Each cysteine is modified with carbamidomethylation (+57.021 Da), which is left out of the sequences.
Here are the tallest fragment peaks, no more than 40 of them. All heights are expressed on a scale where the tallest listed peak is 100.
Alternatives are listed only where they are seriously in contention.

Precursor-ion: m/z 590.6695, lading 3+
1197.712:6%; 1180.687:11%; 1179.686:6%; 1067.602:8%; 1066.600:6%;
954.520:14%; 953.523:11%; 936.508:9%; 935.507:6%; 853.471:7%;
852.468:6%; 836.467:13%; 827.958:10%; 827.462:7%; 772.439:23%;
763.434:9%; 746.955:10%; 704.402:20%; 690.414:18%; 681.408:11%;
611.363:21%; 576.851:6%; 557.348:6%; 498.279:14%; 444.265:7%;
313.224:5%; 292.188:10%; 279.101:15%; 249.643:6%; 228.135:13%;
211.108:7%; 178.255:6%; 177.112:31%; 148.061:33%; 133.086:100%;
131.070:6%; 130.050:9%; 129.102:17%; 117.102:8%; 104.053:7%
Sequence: VQNRIPSGTILKALME (prob. 99%)
Modified residues: none; Elemental formula: C77H136N22O23S; Theoretical neutral mass: 1768.9869 Da; Precursor error: -0.2 ppm; Bond coverage: 9 of 15; From protein: Acyl-CoA dehydrogenase family member 10 (ACAD10, Q6JQN1); Protein positions: 66-81; Protein's organism: Homo sapiens
Peak identities: 148.061 = y1; 279.101 = y2; 704.402 = y6; 228.135 = b2; 498.279 = b4; 249.643 = b4++; 611.363 = b5; 852.468 = b8; 953.523 = b9; 1066.600 = b10; 1179.686 = b11; 130.050 = y1-H2O; 211.108 = b2-NH3; 935.507 = b9-H2O; 313.224 = internal LKA; 444.265 = internal KALM; 104.053 = Imm-M; 853.471 = b8 isotope

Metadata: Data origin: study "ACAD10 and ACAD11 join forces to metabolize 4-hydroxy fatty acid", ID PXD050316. The analysed material came from Homo sapiens. Conditions of this sample: material: cell lysate affinity pull-down; extract: anti-HA pull-down. Protein digestion was performed with Glu-C. MS instrument: Orbitrap Fusion Lumos | fragmentation: HCD.